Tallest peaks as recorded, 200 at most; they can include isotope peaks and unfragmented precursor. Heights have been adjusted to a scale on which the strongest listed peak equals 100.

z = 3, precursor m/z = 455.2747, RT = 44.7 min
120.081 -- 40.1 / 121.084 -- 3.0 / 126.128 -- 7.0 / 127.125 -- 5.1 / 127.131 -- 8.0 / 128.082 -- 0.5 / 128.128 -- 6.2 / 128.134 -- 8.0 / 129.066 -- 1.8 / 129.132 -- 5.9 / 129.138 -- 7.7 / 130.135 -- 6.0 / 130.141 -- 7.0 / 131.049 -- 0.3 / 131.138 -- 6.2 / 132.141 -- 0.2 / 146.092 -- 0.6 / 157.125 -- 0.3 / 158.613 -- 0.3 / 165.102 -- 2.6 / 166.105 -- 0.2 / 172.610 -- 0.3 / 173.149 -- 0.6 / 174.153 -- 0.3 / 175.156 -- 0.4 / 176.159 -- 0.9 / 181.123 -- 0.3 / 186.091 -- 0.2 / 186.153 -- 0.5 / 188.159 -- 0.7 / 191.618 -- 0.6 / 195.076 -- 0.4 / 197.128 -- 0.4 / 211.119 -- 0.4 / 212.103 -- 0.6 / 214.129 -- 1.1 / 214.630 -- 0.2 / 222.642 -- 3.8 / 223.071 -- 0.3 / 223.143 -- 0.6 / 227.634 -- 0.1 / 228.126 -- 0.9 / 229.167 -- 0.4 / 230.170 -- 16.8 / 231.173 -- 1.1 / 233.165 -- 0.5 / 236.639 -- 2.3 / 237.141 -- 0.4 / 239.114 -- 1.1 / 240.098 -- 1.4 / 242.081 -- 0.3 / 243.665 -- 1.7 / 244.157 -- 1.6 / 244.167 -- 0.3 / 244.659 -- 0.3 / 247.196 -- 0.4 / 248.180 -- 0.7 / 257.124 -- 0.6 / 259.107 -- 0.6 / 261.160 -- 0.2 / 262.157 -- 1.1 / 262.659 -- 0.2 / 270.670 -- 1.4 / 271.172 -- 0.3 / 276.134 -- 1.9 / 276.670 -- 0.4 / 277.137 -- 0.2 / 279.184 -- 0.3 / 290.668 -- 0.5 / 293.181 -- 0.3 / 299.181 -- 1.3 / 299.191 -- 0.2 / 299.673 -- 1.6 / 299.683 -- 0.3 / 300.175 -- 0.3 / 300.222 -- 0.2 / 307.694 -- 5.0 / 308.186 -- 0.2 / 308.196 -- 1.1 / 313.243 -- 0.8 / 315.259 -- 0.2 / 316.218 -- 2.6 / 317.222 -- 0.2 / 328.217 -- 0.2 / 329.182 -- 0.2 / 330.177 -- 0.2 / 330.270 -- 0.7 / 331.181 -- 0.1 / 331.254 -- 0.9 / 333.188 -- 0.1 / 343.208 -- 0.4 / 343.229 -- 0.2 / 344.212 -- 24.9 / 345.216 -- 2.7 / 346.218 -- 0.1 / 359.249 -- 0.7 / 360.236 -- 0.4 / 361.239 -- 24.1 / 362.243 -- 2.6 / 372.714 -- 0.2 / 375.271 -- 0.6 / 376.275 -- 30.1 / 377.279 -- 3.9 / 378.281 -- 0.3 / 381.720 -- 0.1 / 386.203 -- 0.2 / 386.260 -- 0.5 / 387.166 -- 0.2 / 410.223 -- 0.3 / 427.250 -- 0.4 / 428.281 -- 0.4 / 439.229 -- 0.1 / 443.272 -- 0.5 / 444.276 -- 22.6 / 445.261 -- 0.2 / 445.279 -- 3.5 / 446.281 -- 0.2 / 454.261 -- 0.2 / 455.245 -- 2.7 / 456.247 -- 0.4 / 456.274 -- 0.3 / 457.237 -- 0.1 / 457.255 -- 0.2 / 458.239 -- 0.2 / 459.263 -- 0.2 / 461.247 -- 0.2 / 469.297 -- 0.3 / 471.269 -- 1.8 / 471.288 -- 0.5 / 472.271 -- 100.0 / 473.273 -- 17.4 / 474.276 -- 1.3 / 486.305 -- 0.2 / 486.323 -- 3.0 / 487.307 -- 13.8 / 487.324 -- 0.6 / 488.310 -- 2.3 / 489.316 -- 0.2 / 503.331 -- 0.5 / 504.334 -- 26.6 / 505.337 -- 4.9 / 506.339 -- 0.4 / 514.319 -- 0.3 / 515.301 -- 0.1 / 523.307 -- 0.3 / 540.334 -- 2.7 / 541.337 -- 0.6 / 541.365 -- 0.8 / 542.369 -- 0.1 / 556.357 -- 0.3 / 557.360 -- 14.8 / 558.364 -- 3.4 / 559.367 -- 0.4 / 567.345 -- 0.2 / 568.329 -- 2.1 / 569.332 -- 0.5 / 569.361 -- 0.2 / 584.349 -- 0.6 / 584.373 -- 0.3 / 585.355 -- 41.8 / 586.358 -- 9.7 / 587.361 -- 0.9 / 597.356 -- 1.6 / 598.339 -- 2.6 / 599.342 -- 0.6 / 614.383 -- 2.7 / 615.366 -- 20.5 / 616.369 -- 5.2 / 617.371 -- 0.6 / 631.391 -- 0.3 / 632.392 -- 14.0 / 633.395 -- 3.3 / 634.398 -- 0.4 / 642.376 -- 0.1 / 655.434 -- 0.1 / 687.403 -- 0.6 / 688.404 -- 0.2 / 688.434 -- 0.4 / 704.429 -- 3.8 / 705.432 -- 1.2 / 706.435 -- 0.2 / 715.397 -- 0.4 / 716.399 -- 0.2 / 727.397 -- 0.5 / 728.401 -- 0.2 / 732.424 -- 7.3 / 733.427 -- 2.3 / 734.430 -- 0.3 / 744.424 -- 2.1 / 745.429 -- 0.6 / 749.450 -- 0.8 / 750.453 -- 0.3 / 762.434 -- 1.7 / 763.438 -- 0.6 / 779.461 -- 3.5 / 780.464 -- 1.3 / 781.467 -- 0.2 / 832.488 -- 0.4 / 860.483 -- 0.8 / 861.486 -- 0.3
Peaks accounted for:
- b2, 472.271
- b3, 585.355
- immonium F, 120.081
- y1, 376.275
- y2, 504.334
- b1, 344.212
- a2, 444.276
- y3-NH3, 615.366
- b2 isotope, 473.273
- cleaved tag, 230.170
- a3, 557.360
- y3, 632.392
- y2-NH3, 487.307
- b3 isotope, 586.358
- tag reporter, 127.131
- tag reporter, 128.134
- tag reporter, 129.138
- b4, 732.424
- tag reporter, 126.128
- tag reporter, 130.141
- tag reporter, 131.138
- tag reporter, 128.128
- tag reporter, 130.135
- tag reporter, 129.132
- y3-NH3 isotope, 616.369
- tag reporter, 127.125
- y2 isotope, 505.337
- y1 isotope, 377.279
- a4, 704.429
- y4, 779.461
- a2 isotope, 445.279
- a3 isotope, 558.364
- y3 isotope, 633.395
- immonium F isotope, 121.084
- y2-H2O, 486.323
- b1 isotope, 345.216
- y3-H2O, 614.383
- a1, 316.218
- y2-NH3 isotope, 488.310
- b4 isotope, 733.427
- b3-NH3, 568.329
- internal FQ, 276.134
- y4-NH3, 762.434
- y2-NH3++, 244.157
- b2 2nd isotope, 474.276
- y4 isotope, 780.464
- a4 isotope, 705.432
- cleaved tag isotope, 231.173
- b3 2nd isotope, 587.361
- b5, 860.483
- y1-NH3, 359.249
- internal QQ, 257.124
- y4-NH3 isotope, 763.438
- y3-NH3 2nd isotope, 617.371
- y2-H2O isotope, 487.324
- internal LF-CO, 233.165
- b3-NH3 isotope, 569.332
- b4-NH3, 715.397
- a5, 832.488
- y2 2nd isotope, 506.339
- a3 2nd isotope, 559.367
- y3 2nd isotope, 634.398
- b4 2nd isotope, 734.430
- b5 isotope, 861.486
- y2-NH3++ isotope, 244.659
- y1 2nd isotope, 378.281
- a2 2nd isotope, 446.281
- internal FQ isotope, 277.137
- b3-H2O, 567.345
- y4 2nd isotope, 781.467
- a1 isotope, 317.222
- y3-NH3++, 308.186
- b4-NH3 isotope, 716.399
- y2-NH3 2nd isotope, 489.316
- a4 2nd isotope, 706.435
- tag reporter isotope, 132.141
- internal LF, 261.160
- y4-NH3++, 381.720
- b1 2nd isotope, 346.218
Peptide call: [+229.1629]-NQLFQQK[+229.1629], firm
Molecular formula: C56[13C]8H104N14[15N]2O16
Precursor error: -0.2 ppm
Explained intensity: 84%
Cleavages seen: 6 of 6
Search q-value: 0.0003
Neutral mass: 1362.802 Da
Stretches of unproven order: none

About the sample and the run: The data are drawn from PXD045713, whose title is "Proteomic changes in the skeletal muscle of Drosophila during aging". Material from Drosophila melanogaster was analysed. Experimental condition: run type: fraction series; strain: w1118; material: thorax (skeletal muscle), male; mixed conditions: age 1 week and 8 weeks; fraction: 4. Protein digestion was performed with trypsin. These are HCD spectra acquired on Orbitrap Fusion.